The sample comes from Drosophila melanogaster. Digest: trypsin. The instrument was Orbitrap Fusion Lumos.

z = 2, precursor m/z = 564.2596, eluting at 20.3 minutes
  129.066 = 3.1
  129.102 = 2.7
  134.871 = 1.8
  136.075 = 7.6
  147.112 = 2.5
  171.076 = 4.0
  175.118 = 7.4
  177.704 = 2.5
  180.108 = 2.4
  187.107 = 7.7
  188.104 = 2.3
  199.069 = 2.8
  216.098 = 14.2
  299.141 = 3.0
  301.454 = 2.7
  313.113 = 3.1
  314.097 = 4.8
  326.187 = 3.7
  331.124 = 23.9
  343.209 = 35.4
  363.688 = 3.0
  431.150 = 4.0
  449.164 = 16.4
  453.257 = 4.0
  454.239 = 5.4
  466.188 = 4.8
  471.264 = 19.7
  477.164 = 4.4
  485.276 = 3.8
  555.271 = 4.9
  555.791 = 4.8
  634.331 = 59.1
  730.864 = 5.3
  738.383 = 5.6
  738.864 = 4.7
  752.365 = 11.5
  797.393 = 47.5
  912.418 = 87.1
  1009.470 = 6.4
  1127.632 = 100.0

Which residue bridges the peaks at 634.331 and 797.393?
The residue mass of tyrosine (Y) is 163.063, which matches the gap of 163.062.

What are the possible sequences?
TNDYYQPAR 99%

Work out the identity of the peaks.
y1 175.118 | y3 343.209 | y4 471.264 | y5 634.331 | y6 797.393 | y7 912.418 | b2 216.098 | b3 331.124 | y4-H2O 453.257 | y4-NH3 454.239 | b2-NH3 199.069 | b3-H2O 313.113 | b3-NH3 314.097 | b4-NH3 477.164 | a2 188.104 | imm Y 136.075

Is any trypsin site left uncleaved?
Count: 0.

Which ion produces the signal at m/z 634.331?
Peak at m/z 634.331, assigned y5: the last 5 residues (YQPAR), charge 1+.

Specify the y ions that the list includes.
y1, y3, y4, y5, y6 and y7.

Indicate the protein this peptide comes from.
Cheerio, isoform O (cher, A0A0B4KHN1), residues 149 to 157.